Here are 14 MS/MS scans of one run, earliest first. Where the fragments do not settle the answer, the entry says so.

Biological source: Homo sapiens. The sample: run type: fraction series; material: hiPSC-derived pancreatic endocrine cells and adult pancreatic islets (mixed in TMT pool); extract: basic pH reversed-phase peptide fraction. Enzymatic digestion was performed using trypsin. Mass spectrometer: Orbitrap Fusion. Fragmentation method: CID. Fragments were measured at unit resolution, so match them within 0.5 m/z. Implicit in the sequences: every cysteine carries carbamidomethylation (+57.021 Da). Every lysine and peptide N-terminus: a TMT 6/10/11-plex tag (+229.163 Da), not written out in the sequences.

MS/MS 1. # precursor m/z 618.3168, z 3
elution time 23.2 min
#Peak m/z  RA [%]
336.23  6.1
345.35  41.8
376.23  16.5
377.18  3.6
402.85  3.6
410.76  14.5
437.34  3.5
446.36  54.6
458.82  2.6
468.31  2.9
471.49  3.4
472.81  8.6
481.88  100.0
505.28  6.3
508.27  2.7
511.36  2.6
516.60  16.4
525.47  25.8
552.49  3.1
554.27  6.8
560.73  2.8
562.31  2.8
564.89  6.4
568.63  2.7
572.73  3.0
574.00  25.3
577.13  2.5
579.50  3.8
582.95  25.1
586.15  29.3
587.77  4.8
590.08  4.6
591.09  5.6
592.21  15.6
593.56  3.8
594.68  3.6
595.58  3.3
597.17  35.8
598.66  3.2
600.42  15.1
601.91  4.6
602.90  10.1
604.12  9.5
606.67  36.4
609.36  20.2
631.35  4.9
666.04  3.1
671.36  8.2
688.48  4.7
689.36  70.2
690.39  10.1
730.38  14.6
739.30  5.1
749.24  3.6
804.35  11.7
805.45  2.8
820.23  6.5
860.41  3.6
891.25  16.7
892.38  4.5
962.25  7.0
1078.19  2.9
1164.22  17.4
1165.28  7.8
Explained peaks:
376.23: y1 +K
505.28: y2 +E
592.21: y3 +S
689.36: y4 +P
345.35: y4^2
804.35: y5 +D
749.24: b5
820.23: b6 +A
410.76: b6^2
525.47: b9^2 +AAS
1164.22: b10 +D
582.95: b10^2
631.35: b11^2 +P
671.36: y4-H2O
446.36: b7^2 or y6^2
472.81: b8-H2O^2 or y7-H2O^2
481.88: y7^2 or b8^2
891.25: y6 or b7
690.39: y4 13C
805.45: y5 13C
1165.28: b10 13C
Best candidate: M(ox)SGVEAAASDPSEK
Probability correct: 0.99
Molecular formula: C71[13C]8H131N17[15N]2O29S; Observed mass: 1851.929 Da

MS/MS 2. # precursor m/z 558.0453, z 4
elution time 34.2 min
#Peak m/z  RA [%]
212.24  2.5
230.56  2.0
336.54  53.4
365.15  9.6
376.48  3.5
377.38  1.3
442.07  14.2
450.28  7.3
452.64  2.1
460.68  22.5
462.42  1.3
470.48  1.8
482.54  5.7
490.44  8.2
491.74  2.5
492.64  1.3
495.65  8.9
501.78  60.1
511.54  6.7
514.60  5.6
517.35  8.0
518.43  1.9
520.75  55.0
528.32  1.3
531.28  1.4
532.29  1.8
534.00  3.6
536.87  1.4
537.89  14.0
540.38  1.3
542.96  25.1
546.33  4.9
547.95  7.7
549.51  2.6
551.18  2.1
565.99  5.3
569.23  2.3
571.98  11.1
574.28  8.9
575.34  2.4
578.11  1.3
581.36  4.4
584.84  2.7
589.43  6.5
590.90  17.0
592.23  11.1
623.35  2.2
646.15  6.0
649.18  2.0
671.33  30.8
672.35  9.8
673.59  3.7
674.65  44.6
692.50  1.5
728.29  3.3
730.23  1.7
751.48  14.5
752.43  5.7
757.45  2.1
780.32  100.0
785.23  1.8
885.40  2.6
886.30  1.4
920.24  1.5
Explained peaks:
517.35: y5
574.28: y6 +G
671.33: y7 +P
336.54: y7^2
728.29: y8 +G
365.15: y8^2
646.15: b11^2
674.65: b12^2 +G
751.48: b14^2 +PG
780.32: b15^2 +G
442.07: y10^2 or y4-H2O
518.43: y5 13C
575.34: y6 13C
672.35: y7 13C
Best candidate: GM(ox)PPPLR(me2)GGPGGPGGPGGPMGR
Probability correct: 0.55
Alternative assignments: GMP(ox)PPLR(me2)GGPGGPGGPGGPMGR, probability 0.10; GMPPPLR(me2)GGP(ox)GGPGGPGGPMGR, probability 0.10; none of these, probability 0.25
Observed mass: 2228.152 Da

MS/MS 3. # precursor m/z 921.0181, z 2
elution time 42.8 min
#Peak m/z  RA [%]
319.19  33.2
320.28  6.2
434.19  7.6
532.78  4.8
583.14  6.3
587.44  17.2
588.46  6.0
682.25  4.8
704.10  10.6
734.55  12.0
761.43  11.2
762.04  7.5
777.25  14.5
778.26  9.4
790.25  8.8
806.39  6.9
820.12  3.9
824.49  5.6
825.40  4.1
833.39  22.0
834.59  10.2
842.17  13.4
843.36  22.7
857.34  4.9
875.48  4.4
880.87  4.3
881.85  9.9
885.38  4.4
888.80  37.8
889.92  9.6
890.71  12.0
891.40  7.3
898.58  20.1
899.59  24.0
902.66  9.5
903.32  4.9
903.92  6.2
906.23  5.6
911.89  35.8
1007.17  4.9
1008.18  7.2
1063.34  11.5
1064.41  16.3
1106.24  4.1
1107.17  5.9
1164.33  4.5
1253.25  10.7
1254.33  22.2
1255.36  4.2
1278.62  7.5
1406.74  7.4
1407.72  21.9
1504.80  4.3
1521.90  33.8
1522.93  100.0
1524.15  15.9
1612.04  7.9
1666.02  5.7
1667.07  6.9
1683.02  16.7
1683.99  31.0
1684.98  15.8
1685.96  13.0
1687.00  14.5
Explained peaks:
319.19: y3 +GSR
434.19: y4 +D
777.25: y7 +TLE
587.44: b1 +K
734.55: b2 +F
1406.74: b8
704.10: b8^2
1521.90: b9 +D
761.43: b9^2
790.25: b10^2 +G
1666.02: b11 +S
1504.80: b9-NH3
833.39: b11^2 or b3
911.89: precursor-H2O^2
588.46: b1 13C
778.26: y7 13C
1667.07: b11 13C
Best candidate: KFVTETLEDGSR as its M+1 isotope
Probability correct: 0.99
Molecular formula: C75[13C]8H136N18[15N]2O26; Observed mass: 1840.022 Da (M+1 peak)

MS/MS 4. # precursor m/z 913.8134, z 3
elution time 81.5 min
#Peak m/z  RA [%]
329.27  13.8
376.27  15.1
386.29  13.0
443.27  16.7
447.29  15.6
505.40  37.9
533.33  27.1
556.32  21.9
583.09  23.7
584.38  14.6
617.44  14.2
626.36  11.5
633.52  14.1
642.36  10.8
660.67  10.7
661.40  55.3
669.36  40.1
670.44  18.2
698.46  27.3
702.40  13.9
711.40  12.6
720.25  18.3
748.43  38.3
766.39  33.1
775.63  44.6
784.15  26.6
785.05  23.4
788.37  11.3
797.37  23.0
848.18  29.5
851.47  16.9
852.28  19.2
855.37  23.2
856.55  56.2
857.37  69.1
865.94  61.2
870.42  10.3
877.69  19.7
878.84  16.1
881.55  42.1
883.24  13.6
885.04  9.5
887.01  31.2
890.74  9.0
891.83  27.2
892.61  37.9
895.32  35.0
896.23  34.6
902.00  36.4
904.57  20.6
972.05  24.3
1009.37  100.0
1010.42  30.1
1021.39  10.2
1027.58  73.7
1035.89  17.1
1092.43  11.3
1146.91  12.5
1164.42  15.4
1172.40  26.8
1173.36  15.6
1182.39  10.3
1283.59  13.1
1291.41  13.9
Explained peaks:
376.27: y1 +K
447.29: y2 +A
584.38: y3 +H
698.46: y4 +N
797.37: y5 +V
1009.37: y7 +PD
505.40: y7^2
1172.40: y8 +Y
788.37: y12^2
1035.89: y16^2
1092.43: y17^2 +I
766.39: y18^3 +I
443.27: b2 +NV
556.32: b3 +I
669.36: b4 +I
855.37: b5 +W
1027.58: b7 +GN(deam)
1164.42: b8 +H
583.09: b8^2
626.36: b9^2 +S
720.25: b11^2 +ST
865.94: b13^2 +QY
972.05: b15^2 +PD
1021.39: b16^2 +V
1146.91: b18^2 +NH
1182.39: b19^2 +A
1283.59: y9-NH3
711.40: b11-H2O^2
670.44: b4 13C
1010.42: y7 13C
1173.36: y8 13C
Best candidate: NVIIWGN(deam)HSSTQYPDVNHAK
Probability correct: 0.95
Molecular formula: C117[13C]8H189N31[15N]2O36; Observed mass: 2738.418 Da

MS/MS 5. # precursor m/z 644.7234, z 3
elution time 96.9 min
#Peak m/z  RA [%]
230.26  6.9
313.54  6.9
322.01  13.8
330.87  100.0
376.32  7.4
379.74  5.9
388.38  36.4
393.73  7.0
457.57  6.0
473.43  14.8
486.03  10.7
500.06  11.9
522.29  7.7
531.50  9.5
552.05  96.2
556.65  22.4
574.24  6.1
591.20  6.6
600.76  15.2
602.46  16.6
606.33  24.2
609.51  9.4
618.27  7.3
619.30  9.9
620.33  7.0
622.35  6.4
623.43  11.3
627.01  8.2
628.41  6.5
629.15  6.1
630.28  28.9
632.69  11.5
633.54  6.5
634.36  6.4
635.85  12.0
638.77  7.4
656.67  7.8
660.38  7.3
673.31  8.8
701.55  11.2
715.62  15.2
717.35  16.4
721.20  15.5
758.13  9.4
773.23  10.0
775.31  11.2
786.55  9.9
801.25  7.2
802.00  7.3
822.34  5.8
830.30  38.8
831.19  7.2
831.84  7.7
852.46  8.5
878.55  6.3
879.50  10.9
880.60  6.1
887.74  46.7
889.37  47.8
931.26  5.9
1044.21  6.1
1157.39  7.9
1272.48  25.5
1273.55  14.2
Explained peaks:
660.38: y3 +QKR
775.31: y4 +N(deam)
388.38: y4^2
552.05: y7^2 +TII
609.51: y8^2 +D
701.55: y10^2 +AI
758.13: y11^2 +I
801.25: y12^2 +S
602.46: b4
830.30: b6 +ID
931.26: b7 +T
1157.39: b9 +II
1272.48: b10 +N(deam)
879.50: b12^2 +QK
574.24: a4
330.87: y3^2 or b1
638.77: precursor-H2O^3
831.19: b6 13C
1273.55: b10 13C
Best candidate: TSIAIDTIIN(deam)QKR
Probability correct: 0.95
Molecular formula: C79[13C]8H152N20[15N]2O26; Observed mass: 1931.148 Da

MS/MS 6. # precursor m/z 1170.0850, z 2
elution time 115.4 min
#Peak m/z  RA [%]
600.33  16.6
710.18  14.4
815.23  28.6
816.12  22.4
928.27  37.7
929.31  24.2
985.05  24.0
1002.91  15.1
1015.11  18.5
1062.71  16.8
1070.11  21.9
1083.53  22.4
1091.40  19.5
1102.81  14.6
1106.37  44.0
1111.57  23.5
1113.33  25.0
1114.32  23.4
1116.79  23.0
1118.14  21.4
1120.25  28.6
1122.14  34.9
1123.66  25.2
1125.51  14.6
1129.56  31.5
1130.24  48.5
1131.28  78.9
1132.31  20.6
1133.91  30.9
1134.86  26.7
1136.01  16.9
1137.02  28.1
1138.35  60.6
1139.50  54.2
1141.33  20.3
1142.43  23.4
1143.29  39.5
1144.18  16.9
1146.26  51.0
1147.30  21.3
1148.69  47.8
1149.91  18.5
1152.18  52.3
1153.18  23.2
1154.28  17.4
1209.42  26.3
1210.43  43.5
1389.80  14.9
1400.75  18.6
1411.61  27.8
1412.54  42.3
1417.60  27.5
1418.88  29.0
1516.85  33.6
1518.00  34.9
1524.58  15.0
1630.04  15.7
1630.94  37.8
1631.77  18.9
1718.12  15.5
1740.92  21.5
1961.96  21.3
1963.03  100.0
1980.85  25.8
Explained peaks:
710.18: y6
1209.42: y11
1411.61: y13 +SD
1524.58: y14 +I
1980.85: y18
600.33: b3 +ELQ
815.23: b5 +SQ
928.27: b6 +I
1130.24: b8 +SD
1417.60: b11 +TSV
1516.85: b12 +V
1963.03: b16
1091.40: y10-NH3
1113.33: b8-NH3
929.31: b6 13C
1518.00: b12 13C
Best candidate: ELQSQISDTSVVLSMDN(deam)SR
Probability correct: 0.75
Alternative assignments: none of these, probability 0.25
Observed mass: 2338.155 Da

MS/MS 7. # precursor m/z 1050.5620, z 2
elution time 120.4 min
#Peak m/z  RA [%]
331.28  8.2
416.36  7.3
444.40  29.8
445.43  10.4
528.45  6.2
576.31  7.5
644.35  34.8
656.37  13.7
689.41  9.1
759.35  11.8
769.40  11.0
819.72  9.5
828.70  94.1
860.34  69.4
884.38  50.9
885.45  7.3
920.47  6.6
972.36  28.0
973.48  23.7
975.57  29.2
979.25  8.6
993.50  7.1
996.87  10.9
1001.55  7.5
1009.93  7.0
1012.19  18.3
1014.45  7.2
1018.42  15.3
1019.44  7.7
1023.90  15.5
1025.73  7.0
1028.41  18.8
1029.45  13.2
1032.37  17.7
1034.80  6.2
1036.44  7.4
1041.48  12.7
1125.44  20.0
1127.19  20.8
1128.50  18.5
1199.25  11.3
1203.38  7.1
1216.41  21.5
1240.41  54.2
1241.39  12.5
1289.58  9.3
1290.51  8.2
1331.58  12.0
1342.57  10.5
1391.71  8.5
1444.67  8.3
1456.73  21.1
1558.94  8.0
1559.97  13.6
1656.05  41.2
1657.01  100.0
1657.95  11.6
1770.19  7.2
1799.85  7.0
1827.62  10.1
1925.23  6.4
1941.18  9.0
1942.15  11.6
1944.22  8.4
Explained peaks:
644.35: y5
759.35: y6 +D
860.34: y7 +T
975.57: y8 +N(deam)
1216.41: y10 +QI
1331.58: y11 +D
1444.67: y12 +I
1799.85: y15 +NLQ
528.45: b3 +ANL
656.37: b4 +Q
769.40: b5 +I
884.38: b6 +D
1125.44: b8 +QI
1240.41: b9 +N(deam)
1456.73: b11 +TD
1041.48: precursor-H2O^2
885.45: b6 13C
1241.39: b9 13C
Best candidate: ANLQIDQIN(deam)TDLNLER
Probability correct: 0.99
Molecular formula: C86[13C]4H151N24[15N]O32; Observed mass: 2099.109 Da

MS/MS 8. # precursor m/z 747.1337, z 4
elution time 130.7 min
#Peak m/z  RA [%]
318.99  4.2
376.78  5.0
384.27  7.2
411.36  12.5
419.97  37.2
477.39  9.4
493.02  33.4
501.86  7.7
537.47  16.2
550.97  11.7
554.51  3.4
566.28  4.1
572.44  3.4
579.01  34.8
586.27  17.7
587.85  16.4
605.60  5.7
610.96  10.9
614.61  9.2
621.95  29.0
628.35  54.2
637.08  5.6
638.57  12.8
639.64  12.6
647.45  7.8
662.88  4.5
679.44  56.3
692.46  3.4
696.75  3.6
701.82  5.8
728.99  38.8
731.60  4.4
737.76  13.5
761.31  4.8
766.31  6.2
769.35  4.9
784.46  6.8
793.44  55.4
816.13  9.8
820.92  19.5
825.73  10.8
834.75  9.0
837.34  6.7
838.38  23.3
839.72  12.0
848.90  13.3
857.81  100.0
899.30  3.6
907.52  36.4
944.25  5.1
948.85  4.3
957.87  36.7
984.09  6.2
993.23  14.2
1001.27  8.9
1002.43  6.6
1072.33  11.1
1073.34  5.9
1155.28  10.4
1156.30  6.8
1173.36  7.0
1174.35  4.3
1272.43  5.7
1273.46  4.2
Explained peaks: nothing assigned
Best candidate: unidentified
Observed mass: 2984.506 Da

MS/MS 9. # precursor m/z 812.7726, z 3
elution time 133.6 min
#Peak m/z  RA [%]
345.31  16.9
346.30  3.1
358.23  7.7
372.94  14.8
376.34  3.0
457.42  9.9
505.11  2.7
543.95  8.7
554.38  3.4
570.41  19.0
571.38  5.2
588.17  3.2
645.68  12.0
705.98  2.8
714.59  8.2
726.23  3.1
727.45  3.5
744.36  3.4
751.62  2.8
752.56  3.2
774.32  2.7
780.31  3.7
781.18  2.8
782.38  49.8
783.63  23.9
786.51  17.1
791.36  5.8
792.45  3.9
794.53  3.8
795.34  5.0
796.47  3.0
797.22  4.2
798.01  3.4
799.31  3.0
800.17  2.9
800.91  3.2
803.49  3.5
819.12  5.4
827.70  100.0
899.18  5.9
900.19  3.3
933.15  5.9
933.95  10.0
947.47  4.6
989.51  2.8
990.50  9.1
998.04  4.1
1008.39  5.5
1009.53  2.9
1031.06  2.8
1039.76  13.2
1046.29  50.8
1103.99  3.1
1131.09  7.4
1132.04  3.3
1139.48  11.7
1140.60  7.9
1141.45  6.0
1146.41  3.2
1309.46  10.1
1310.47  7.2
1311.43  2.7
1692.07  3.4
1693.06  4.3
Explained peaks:
345.31: y3 +GLR
588.17: y5 +QD
744.36: y6 +R
372.94: y6^2
543.95: y10^2
714.59: y13^2 +VLE
827.70: y15^2 +PE
933.95: y17^2 +PD
1039.76: y19^2 +VL
358.23: b1 +Q
457.42: b2 +V
570.41: b3 +L
782.38: b5 +PD
1008.39: b7 +PE
1692.07: b14
1046.29: b17^2 +RQD
1131.09: b19^2 +GL
727.45: y6-NH3
751.62: b12-H2O^2
990.50: b7-H2O or y18^2
1009.53: b7 13C
1693.06: b14 13C
Best candidate: QVLPDPEVLEAVGDRQDGLR as its M+1 isotope
Probability correct: 0.85
Alternative assignments: none of these, probability 0.15
Molecular formula: C102[13C]4H176N29[15N]O35; Observed mass: 2435.296 Da (M+1 peak)

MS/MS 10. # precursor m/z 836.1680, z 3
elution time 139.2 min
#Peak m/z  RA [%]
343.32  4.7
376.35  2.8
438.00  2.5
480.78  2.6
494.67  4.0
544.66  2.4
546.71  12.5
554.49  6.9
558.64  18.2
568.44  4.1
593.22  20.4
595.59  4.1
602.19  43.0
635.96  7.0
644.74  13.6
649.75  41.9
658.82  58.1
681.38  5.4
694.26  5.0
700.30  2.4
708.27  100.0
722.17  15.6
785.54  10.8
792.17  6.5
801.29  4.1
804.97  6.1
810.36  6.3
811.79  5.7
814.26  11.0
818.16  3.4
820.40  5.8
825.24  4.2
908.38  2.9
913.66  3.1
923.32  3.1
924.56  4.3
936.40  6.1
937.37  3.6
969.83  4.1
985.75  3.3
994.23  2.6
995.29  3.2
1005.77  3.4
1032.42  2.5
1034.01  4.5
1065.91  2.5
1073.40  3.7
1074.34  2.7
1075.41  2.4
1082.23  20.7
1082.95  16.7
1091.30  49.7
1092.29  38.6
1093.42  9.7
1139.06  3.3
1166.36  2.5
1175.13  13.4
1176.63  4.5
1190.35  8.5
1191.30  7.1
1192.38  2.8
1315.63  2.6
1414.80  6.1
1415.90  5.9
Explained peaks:
681.38: y6
810.36: y7 +E
923.32: y8 +L
1091.30: y10 +PA
546.71: y10^2
1190.35: y11 +V
595.59: y11^2
700.30: b2 +KI
558.64: b6^2
602.19: b7^2 +S
1315.63: b8 +I
658.82: b8^2
1414.80: b9 +V
708.27: b9^2
1092.29: y10 13C
1191.30: y11 13C
1415.90: b9 13C
Best candidate: KISSIQSIVPALEIANAHR as its M+1 isotope
Probability correct: 0.65
Alternative assignments: KISSIQ(deam)SIVPALEIANAHR, probability 0.20; none of these, probability 0.15
Observed mass: 2505.482 Da (M+1 peak)

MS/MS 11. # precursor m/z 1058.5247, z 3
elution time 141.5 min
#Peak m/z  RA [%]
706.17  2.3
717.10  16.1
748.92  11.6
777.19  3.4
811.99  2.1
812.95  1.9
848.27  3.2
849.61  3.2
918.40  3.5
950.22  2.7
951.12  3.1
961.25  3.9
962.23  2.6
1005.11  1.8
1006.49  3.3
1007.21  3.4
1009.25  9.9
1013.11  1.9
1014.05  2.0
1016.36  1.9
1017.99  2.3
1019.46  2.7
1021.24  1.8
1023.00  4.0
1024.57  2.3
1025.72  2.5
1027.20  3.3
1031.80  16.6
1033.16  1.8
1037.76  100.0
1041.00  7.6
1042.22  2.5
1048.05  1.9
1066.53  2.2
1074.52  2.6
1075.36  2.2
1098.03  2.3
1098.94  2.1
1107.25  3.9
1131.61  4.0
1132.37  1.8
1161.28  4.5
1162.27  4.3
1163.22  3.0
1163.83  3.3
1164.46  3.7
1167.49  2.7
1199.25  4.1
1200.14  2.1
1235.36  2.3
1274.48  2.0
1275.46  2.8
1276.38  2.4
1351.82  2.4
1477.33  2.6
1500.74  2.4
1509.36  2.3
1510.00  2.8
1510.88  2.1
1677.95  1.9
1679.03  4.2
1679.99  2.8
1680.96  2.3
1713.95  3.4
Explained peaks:
706.17: y6
777.19: y7 +A
848.27: y8 +A
1074.52: y10 +LL
1274.48: y12 +LS
748.92: b8^2
950.22: b11^2 +QFQ
717.10: b4-H2O
1075.36: y10 13C
Best candidate: N(deam)EM(ox)NCKEDQFQLSLLAAMGNTQR
Probability correct: 0.30
Alternative assignments: NEM(ox)N(deam)CKEDQFQLSLLAAMGNTQR, probability 0.30; NEM(ox)NCKEDQFQLSLLAAMGNTQR as its M+1 isotope, probability 0.20; none of these, probability 0.20
Observed mass: 3172.552 Da

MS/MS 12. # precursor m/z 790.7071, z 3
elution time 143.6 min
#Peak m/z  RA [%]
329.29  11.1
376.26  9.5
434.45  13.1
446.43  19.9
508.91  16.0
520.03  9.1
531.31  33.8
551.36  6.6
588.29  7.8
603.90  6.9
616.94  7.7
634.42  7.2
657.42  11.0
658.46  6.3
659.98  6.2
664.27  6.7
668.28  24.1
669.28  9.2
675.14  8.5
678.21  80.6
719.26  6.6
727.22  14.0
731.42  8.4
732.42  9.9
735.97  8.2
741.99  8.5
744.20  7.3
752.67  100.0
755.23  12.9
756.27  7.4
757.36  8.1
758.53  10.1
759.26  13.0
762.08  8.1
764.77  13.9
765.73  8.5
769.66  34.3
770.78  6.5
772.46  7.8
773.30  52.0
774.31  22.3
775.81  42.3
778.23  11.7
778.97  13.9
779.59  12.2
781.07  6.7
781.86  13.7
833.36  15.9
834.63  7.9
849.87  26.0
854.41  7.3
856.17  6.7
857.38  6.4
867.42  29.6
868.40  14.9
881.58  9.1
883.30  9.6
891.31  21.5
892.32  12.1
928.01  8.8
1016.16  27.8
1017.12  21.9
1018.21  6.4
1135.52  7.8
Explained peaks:
588.29: y4
675.14: y5 +S
508.91: y8^2 +PDE
551.36: b3 +SSF
664.27: b4 +L
634.42: b9^2
678.21: b10^2 +S
1135.52: b8-NH3
376.26: a2
Best candidate: SSFLQVFNN(deam)SPDESSYYR
Probability correct: 0.35
Alternative assignments: SSFLQVFN(deam)NSPDESSYYR, probability 0.35; none of these, probability 0.30
Observed mass: 2369.099 Da

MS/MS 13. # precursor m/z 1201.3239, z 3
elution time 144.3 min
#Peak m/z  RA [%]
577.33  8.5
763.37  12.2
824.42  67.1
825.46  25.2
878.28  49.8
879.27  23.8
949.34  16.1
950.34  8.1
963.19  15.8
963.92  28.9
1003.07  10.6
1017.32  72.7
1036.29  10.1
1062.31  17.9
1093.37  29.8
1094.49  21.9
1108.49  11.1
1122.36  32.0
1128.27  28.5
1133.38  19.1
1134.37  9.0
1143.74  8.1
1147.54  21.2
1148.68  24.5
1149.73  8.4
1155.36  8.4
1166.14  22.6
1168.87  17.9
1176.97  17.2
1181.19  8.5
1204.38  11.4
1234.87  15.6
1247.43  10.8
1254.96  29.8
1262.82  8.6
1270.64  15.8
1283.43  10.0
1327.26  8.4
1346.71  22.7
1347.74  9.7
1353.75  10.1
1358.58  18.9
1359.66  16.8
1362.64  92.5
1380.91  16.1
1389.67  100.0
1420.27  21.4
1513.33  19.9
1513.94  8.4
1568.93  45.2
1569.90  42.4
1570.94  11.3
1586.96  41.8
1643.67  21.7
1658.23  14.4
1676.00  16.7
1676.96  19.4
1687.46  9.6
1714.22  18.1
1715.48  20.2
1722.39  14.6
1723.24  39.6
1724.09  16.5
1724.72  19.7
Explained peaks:
824.42: y8
1093.37: y11 +GPD
963.92: y16^2
1270.64: y22^2
1327.26: y23^2 +L
1362.64: y24^2 +A
1420.27: y25^2 +D
1513.33: y27^2 +GE
1586.96: y28^2 +F
1643.67: y29^2 +I
577.33: b3 +SIF
763.37: b5 +GE
878.28: b6 +D
949.34: b7 +A
1133.38: b9 +LA
1247.43: b10 +N
1346.71: b11 +V
1676.00: b14 +SIE
1017.32: b15^2 +K
1122.36: b17^2 +PI
1389.67: b22^2
1658.23: b28^2
1714.22: b29^2 +I
1380.91: b22-H2O^2
825.46: y8 13C
879.27: b6 13C
950.34: b7 13C
1094.49: y11 13C
1134.37: b9 13C
1347.74: b11 13C
1676.96: b14 13C
Best candidate: SIFGEDALANVSIEKPIHQ(deam)GPDAAVTGHIR
Probability correct: 0.55
Alternative assignments: SIFGEDALAN(deam)VSIEKPIHQGPDAAVTGHIR, probability 0.15; none of these, probability 0.30
Observed mass: 3600.950 Da

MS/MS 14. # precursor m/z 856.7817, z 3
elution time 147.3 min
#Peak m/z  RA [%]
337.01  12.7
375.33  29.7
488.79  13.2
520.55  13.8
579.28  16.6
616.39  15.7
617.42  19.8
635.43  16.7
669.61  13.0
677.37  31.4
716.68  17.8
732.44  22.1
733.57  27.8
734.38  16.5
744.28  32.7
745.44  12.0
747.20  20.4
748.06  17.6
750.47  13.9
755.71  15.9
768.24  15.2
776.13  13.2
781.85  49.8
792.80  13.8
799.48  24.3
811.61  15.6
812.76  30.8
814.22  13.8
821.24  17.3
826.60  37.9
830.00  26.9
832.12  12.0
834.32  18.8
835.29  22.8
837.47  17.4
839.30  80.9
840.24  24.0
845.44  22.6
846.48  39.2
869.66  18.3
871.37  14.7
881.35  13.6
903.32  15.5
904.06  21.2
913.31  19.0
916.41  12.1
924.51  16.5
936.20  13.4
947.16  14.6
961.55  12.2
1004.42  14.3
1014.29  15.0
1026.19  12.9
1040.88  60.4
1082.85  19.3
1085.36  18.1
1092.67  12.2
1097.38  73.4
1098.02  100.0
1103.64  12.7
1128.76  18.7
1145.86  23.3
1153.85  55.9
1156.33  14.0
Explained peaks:
375.33: y3 +LSR
616.39: y5 +QL
744.28: y6 +Q
845.44: y7 +T
916.41: y8 +A
811.61: y15^2
747.20: b5
733.57: b12^2
826.60: b14^2 +DA
1040.88: b18^2
1097.38: b19^2 +L
1153.85: b20^2 +L
781.85: b13-H2O^2
745.44: y6 13C
Best candidate: EVAAFAQFGSDLDAATQQLLSR as its M+1 isotope
Probability correct: 0.45
Alternative assignments: EVAAFAQ(deam)FGSDLDAATQQLLSR, probability 0.15; EVAAFAQFGSDLDAATQ(deam)QLLSR, probability 0.10; EVAAFAQFGSDLDAATQQ(deam)LLSR, probability 0.10; none of these, probability 0.20
Observed mass: 2567.323 Da (M+1 peak)